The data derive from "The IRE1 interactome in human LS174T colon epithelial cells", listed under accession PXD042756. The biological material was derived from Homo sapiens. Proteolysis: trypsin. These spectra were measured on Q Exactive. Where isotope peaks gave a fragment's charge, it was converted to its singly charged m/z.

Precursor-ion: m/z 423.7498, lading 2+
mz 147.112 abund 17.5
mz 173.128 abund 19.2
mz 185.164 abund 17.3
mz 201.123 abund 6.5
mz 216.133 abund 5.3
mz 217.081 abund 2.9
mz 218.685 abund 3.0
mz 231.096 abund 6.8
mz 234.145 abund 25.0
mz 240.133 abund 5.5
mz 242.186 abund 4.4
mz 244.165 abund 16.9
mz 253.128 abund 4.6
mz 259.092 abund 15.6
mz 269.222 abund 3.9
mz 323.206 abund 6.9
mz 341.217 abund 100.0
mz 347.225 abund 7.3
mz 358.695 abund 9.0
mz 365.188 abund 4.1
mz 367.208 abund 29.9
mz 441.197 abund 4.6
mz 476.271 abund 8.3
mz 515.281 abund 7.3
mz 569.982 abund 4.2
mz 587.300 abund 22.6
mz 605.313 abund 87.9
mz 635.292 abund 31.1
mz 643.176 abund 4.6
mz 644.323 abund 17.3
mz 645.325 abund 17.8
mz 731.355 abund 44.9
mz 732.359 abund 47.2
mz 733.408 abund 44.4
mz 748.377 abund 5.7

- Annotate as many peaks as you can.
  y5 at 605.313, y6 at 733.408, y6²⁺ at 367.208, y2 at 234.145, y5-H2O at 587.300, y1 at 147.112, y6-NH3²⁺ at 358.695, y4 at 476.271, y3 at 347.225, y2-H2O at 216.133, b2 at 242.186

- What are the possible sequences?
    LKEEISK (fairly high)

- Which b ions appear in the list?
  b2.

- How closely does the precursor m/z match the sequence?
  Calculated m/z 423.7502 implies an error of -0.9 ppm.

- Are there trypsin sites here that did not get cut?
  n = 1; after K2.

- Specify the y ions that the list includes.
  y1, y2, y3, y4, y5 and y6.